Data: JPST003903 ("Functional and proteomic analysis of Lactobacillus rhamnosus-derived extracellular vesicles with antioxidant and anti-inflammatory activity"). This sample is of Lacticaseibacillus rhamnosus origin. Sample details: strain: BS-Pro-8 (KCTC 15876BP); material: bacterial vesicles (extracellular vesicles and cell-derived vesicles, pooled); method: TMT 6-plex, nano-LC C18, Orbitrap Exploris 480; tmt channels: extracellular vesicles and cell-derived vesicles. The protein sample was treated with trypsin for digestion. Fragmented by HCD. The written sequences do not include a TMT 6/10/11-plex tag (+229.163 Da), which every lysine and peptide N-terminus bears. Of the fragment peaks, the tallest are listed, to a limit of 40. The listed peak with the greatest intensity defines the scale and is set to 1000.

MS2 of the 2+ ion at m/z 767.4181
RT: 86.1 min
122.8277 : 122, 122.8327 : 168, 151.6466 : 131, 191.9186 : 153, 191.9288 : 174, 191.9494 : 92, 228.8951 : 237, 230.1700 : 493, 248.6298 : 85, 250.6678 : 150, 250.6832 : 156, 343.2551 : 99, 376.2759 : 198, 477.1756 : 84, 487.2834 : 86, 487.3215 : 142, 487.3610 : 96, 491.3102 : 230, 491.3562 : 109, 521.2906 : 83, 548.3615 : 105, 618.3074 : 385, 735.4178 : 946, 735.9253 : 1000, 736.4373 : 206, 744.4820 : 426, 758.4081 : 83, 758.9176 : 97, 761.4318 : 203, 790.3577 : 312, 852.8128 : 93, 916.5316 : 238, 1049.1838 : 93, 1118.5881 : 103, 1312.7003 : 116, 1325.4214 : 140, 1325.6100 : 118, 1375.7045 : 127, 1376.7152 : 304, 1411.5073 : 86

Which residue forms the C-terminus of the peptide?
Lysine, symbol K.

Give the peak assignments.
[(230.1700, "tag ion"), (376.2759, "y1"), (548.3615, "y3"), (618.3074, "b3"), (744.4820, "y5"), (758.4081, "p-H2O^2"), (790.3577, "b5"), (916.5316, "y7"), (1118.5881, "y9")]

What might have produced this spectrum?
WSN[+0.9840]GDPVTAK
Match probability: 99%
Competing matches: none in contention

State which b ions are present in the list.
b3 and b5.

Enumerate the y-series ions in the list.
y1, y3, y5, y7 and y9.

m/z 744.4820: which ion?
m/z 744.4820 represents y5, namely the last 5 residues (PVTAK), charge 1+.